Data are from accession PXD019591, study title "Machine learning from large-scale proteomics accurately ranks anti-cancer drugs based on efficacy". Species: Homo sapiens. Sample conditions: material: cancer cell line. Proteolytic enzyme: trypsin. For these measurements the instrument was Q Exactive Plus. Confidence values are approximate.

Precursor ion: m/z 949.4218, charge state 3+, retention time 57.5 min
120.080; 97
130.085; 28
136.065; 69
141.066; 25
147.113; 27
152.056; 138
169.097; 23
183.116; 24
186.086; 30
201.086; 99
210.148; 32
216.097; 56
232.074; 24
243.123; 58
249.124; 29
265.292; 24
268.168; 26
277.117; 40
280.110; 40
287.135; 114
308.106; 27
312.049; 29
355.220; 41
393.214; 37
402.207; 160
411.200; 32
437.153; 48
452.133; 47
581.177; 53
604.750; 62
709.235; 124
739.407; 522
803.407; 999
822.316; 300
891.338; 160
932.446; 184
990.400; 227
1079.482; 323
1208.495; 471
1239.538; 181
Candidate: AY[Phospho]HEQLSVAEITNAC[Carbamidomethyl]FEPANQM[Oxidation]VK (90%)
PTMs: phosphorylation on Y2, carbamidomethylation on C15 and oxidation on M22
Elemental formula: C119H185N32O43PS2
Mass error: -0.6 ppm
Matched intensity: 83%
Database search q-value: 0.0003
Measured neutral mass: 2845.244 Da
Residues the ladder does not order: A1-H3, S7-E10, I11-A14, C15-F16, P18-Q21, M22-V23
What each peak is:
120.080: immonium F
130.085: y1-NH3
147.113: y1
169.097: PA internal
186.086: NA internal
201.086: AE internal
216.097: TN internal
232.074: AC[Carbamidomethyl] internal
249.124: FE-CO internal
277.117: FE internal
280.110: C[Carbamidomethyl]F-CO internal
287.135: TNA internal
308.106: C[Carbamidomethyl]F internal
393.214: y3
402.207: y7²⁺
411.200: PANQ internal
452.133: b3
581.177: b4
604.750: b10²⁺
709.235: b5
739.407: y7-CH4SO
803.407: y7
822.316: b6
891.338: b7-H2O
932.446: y8
990.400: b8-H2O
1208.495: b10
1239.538: y10